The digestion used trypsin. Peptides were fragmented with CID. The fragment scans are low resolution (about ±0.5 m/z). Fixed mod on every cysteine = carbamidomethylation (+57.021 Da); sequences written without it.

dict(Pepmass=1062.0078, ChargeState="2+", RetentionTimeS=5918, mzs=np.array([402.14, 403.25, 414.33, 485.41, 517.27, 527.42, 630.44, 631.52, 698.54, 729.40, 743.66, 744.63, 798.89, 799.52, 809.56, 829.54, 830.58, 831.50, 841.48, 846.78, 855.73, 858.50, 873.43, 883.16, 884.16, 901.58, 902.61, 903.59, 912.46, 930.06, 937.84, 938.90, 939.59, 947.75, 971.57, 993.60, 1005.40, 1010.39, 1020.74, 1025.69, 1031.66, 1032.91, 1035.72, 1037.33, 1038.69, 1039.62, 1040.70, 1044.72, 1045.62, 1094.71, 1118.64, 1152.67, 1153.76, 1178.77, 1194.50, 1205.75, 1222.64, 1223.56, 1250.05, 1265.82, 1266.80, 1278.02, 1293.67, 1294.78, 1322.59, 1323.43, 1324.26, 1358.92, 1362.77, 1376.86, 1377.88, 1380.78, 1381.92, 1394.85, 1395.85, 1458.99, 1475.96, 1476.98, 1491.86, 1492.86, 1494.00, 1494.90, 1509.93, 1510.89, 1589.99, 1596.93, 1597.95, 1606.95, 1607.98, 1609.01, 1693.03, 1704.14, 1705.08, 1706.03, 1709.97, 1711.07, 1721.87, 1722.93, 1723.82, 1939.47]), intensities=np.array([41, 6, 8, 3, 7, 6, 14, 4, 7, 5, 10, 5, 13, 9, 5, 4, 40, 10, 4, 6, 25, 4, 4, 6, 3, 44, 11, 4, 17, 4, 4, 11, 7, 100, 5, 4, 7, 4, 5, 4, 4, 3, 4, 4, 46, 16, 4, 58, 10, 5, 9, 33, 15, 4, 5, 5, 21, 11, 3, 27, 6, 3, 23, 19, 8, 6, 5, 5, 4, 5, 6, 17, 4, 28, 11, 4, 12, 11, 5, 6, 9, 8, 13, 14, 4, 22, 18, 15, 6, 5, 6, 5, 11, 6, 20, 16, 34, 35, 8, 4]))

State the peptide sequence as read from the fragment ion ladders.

With a charge of 2+, the precursor at m/z 1062.0078 amounts to 2122.001 Da as a neutral molecule.

y series, read from the C-terminus, beginning at water plus a proton (19.018):
y(n) 402.14: +383.12 = a gap that this step does not resolve
y(n) 517.27: +115.13 = D
y(n) 630.44: +113.17 = L/I
y(n) 743.66: +113.22 = L/I
y(n) 830.58: +86.92 = S
y(n) 901.58: +71.00 = A
y(n) 1038.69: +137.11 = H
y(n) 1152.67: +113.98 = N
y(n) 1265.82: +113.15 = L/I
y(n) 1394.85: +129.03 = E
y(n) 1509.93: +115.08 = D
y(n) 1596.93: +87.00 = S
y(n) 1709.97: +113.04 = L/I
Step from the final y ion to the whole peptide (MH+): 413.04 = a gap that this step does not resolve

The b ladder begins at 1.007 (a proton) and is read from the N-terminus:
b(n) 414.33: +413.32 = a gap that this step does not resolve
b(n) 527.42: +113.09 = L/I
b(n) 729.40: +201.98 = a gap, perhaps A + M, or D + S, or T + T
b(n) 858.50: +129.10 = E
b(n) 971.57: +113.07 = L/I
b(n) 1222.64: +251.07 = a gap, perhaps H + N
b(n) 1293.67: +71.03 = A
b(n) 1380.78: +87.11 = S
b(n) 1494.00: +113.22 = L/I
b(n) 1606.95: +112.95 = L/I
b(n) 1721.87: +114.92 = D
Step from the final b ion to the whole peptide (MH+ - H2O): 383.13 = a gap that this step does not resolve

Result: [gap 413.32]LSDELNHASLLD[gap 383.12], incomplete where a mass is shown. L = Leu or Ile.

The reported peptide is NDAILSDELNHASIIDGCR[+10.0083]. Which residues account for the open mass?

NDAI weighs 413.191, for the gap of 413.32.
GC[+57.0215]R[+10.0083] weighs 383.161, for the gap of 383.12.
Total: 2121.999 Da calculated, 2122.001 Da from the precursor.

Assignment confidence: 0.99
Peak assignments: 947.75 y17++, 1038.69 y9, 901.58 y8, 402.14 y3, 830.58 y7, 1722.93 b16 13C, 1721.87 b16, 1152.67 y10, 1394.85 y12, 1265.82 y11, 855.73 y15++, 1293.67 b12, 1596.93 y14, 1222.64 b11, 1709.97 y15, 1294.78 b12 13C, 1597.95 y14 13C, 1380.78 b13, 1711.07 y15 13C, 1039.62 y9 13C, 1153.76 y10 13C, 1606.95 b15, 1510.89 y13 13C, 630.44 y5, 1509.93 y13, 798.89 y14++, 1223.56 b11 13C, 902.61 y8 13C, 1395.85 y12 13C, 743.66 y6, 831.50 y7 13C, 1494.00 b14, 414.33 b4, 1494.90 b14 13C, 517.27 y4, 1266.80 y11 13C, 403.25 y3 13C, 527.42 b5, 1607.98 b15 13C, 1492.86 y13-NH3, 1377.88 y12-NH3, 1376.86 y12-H2O, 1205.75 b11-NH3, 1491.86 y13-H2O, 729.40 b7, 1020.74 y9-H2O, 744.63 y6 13C, 971.57 b9, 1589.99 b15-NH3, 858.50 b8, 841.48 b8-NH3, 631.52 y5 13C, 1381.92 b13 13C, 1362.77 b13-H2O